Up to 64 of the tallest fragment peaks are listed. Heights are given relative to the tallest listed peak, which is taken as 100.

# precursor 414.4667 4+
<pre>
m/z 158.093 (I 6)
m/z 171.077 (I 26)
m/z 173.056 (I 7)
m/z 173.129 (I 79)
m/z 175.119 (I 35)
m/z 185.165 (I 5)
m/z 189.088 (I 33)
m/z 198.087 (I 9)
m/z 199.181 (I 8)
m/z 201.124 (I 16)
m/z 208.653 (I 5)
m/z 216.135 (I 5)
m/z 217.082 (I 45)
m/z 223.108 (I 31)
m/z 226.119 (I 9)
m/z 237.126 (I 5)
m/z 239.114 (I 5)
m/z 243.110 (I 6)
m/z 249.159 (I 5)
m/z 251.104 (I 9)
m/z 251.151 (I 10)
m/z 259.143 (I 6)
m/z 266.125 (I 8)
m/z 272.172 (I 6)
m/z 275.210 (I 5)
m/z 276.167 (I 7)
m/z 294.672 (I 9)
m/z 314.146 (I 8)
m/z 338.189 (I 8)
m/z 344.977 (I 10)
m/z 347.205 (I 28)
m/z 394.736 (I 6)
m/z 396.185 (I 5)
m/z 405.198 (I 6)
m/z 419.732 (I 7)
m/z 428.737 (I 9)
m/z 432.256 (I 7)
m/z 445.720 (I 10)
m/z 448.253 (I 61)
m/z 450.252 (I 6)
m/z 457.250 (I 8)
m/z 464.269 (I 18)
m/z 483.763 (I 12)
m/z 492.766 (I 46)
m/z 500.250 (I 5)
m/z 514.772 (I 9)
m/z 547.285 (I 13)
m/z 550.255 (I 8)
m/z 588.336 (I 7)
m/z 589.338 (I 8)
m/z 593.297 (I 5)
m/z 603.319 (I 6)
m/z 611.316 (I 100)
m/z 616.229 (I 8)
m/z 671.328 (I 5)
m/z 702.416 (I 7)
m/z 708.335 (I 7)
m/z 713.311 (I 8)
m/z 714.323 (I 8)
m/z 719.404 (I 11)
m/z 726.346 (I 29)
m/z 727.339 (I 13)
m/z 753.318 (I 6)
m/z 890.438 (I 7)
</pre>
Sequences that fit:
  IHTEEQELKDKER (confidence 0.90)
Modified residues: none | Chemical formula: C69H115N21O26 | Theoretical neutral mass: 1653.8322 Da | Share of listed intensity explained: 11% | Cleavages seen: 6 of 12 | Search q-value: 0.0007 | From protein: Titin-like protein (Bmtitin1, Q8T102) | Species: Bombyx mori | Order taken from the database: I1-H2, T3-E7, K11-E12
Matched peaks:
y_1: 175.119
y_4: 547.285
b_2: 251.151
y_8-NH3(2+): 514.772
y_5(2+): 338.189
y_3: 432.256
y_6(2+): 394.736
y_7-H2O(2+): 450.252
y_1-NH3: 158.093

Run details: Species: Bombyx mori. Sample conditions: material: whole animal; time: pupa, day 3 post-pupation; stage: pupa. Peptides were generated by digestion with trypsin. The mass spectrometer used was Orbitrap Exploris 480, with HCD as the fragmentation method.